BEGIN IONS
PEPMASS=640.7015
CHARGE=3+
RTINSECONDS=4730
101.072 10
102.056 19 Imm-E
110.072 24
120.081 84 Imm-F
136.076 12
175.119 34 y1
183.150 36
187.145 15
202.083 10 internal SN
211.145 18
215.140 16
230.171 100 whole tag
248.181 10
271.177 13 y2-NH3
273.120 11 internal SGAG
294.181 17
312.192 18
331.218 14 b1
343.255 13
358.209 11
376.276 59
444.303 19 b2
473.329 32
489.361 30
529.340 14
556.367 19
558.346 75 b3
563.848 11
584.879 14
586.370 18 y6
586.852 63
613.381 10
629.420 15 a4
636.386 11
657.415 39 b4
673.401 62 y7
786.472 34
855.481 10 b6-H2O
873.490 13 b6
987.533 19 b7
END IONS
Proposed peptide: [+229.1629]-TLNVESNFISGAGILR
ID confidence: firm
Lower-ranked matches: none in contention
Mods: a TMT 6/10/11-plex tag on the N-terminus
Formula: C82[13C]4H143N22[15N]O26
Precursor error: +7.7 ppm
Share of listed intensity explained: 53%
Cleavages seen: 9 of 15
Organism: Mus musculus

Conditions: In terms of species, the sample is from Mus musculus. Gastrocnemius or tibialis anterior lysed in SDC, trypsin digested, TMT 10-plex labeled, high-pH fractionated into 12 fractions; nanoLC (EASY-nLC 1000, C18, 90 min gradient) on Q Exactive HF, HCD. Recorded for this sample: material: skeletal muscle. Protein cleavage by trypsin. Acquisition was done on Q Exactive HF.